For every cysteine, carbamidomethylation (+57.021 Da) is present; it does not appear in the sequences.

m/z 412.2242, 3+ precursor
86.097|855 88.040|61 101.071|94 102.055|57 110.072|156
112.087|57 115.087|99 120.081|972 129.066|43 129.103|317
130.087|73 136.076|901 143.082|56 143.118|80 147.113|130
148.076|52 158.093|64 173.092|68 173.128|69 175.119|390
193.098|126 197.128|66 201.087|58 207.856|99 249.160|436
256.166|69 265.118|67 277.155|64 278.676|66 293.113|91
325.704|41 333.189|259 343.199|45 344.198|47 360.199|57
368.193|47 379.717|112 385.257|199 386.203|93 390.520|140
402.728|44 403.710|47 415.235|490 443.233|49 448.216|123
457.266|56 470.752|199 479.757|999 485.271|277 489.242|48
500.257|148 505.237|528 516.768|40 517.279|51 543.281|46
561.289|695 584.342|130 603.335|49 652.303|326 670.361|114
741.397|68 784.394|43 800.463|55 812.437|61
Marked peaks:
m/z 86.097: imm. L/I
m/z 101.071: internal-AG-CO
m/z 102.055: imm. E
m/z 112.087: imm. R-NH3
m/z 129.066: internal-AG
m/z 136.076: imm. Y
m/z 158.093: y1-NH3
m/z 173.092: internal-EA-CO
m/z 175.119: y1
m/z 201.087: internal-EA
m/z 249.160: a2
m/z 265.118: internal-YE-CO
m/z 277.155: b2
m/z 293.113: internal-YE
m/z 344.198: y6++
m/z 379.717: y7++
m/z 415.235: y8++
m/z 443.233: y3-NH3
m/z 470.752: y9-H2O++
m/z 479.757: y9++
m/z 500.257: y4-NH3
m/z 561.289: y10++
m/z 670.361: y6-NH3
m/z 741.397: y7-NH3
m/z 812.437: y8-NH3
Top hit: LYEAAGIGRER
P(correct): 0.99
Modified residues: none
Calculated mass: 1233.6466 Da
Matched intensity: 54%
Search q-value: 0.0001
Precursor neutral mass: 1233.651 Da
Residues whose order the peaks leave open: G6-E10
Probably co-isolated: AAKDVVFGDSAR/3 at m/z 412.55, with b2 143.082, y3 333.189, b4 386.203, y4 448.216, b5 485.271, y5 505.237, b6 584.342, y6 652.303

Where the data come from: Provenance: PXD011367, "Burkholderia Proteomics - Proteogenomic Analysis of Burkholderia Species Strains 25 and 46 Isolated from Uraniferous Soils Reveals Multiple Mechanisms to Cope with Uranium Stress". Organism(s): Burkholderia sp. H5.7(2011). Digestion enzyme: trypsin. Mass spectrometer: Q Exactive.